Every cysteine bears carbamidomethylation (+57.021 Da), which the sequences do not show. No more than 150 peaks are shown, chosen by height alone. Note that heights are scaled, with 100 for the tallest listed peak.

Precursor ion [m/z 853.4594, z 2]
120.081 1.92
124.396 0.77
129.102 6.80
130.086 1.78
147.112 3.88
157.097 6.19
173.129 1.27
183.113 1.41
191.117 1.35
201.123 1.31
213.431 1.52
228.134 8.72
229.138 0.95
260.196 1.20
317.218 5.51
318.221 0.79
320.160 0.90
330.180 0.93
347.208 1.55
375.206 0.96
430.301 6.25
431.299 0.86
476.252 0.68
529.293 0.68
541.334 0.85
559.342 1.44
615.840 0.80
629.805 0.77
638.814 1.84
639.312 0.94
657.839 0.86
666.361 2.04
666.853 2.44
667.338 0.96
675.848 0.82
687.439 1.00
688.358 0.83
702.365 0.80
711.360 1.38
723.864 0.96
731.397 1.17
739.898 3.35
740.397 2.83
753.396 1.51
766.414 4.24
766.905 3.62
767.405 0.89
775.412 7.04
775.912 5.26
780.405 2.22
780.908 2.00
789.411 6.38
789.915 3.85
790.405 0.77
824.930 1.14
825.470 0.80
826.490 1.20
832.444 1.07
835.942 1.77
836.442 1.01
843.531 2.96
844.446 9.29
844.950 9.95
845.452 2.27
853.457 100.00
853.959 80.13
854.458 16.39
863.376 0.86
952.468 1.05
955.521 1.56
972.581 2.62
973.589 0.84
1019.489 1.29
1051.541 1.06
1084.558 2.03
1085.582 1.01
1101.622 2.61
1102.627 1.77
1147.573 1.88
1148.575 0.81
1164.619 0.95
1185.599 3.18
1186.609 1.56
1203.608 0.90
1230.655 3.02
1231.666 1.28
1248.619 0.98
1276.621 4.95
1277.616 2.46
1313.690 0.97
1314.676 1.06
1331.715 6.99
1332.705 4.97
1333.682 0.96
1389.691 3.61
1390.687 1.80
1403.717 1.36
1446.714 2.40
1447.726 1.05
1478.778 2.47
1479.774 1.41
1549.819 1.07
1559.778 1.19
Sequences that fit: {"GVAFTEEERKELGLK": 0.99}
Elemental formula: C75H124N20O25 | Error: -0.2 ppm | Intensity explained: 85% | Bond coverage: 13 of 14 | Protein's organism: Bacillus atrophaeus | Measured neutral mass: 1704.904 Da | Stretches of unproven order: G1-V2
Peak identities:
- 120.081: imm F
- 129.102: a2
- 130.086: y1-NH3
- 147.112: y1
- 157.097: b2
- 228.134: b3
- 229.138: b3 M+1
- 260.196: y2
- 317.218: y3
- 318.221: y3 M+1
- 320.160: int. AFT
- 347.208: a4
- 375.206: b4
- 430.301: y4
- 476.252: b5
- 541.334: y5-H2O
- 559.342: y5
- 615.840: y10 2+
- 629.805: b11-H2O 2+
- 638.814: b11 2+
- 639.312: b11 2+ M+1
- 657.839: y11-NH3 2+
- 666.361: y11 2+
- 687.439: y6
- 723.864: b13 2+
- 739.898: y12 2+
- 740.397: y12 2+ M+1
- 766.414: y13-H2O 2+
- 766.905: y13-NH3 2+
- 767.405: y13-NH3 2+ M+1
- 775.412: y13 2+
- 775.912: y13 2+ M+1
- 780.405: b14 2+
- 780.908: b14 2+ M+1
- 843.531: y7
- 844.446: prec-H2O 2+
- 844.950: prec-H2O 2+ M+1
- 845.452: prec-H2O 2+ M+2
- 853.457: prec 2+
- 853.959: prec 2+ M+1
- 854.458: prec 2+ M+2
- 863.376: b8
- 972.581: y8
- 973.589: y8 M+1
- 1101.622: y9
- 1102.627: y9 M+1
- 1147.573: b10
- 1148.575: b10 M+1
- 1230.655: y10
- 1231.666: y10 M+1
- 1248.619: a11
- 1276.621: b11
- 1277.616: b11 M+1
- 1313.690: y11-H2O
- 1314.676: y11-NH3
- 1331.715: y11
- 1389.691: b12
- 1390.687: b12 M+1
- 1446.714: b13
- 1447.726: b13 M+1
- 1478.778: y12
- 1479.774: y12 M+1
- 1549.819: y13
Likely interfering peptide: TVVGGQIVYEKEDRL/2 at m/z 853.46, with b2 201.123, y6 789.411, y7 952.468, y8 1051.541, y9 1164.619

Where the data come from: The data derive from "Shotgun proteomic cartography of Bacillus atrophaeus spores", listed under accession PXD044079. The sample was taken from Bacillus atrophaeus ATCC 9372. Proteins were proteolysed with trypsin. Spectra from Q Exactive HF.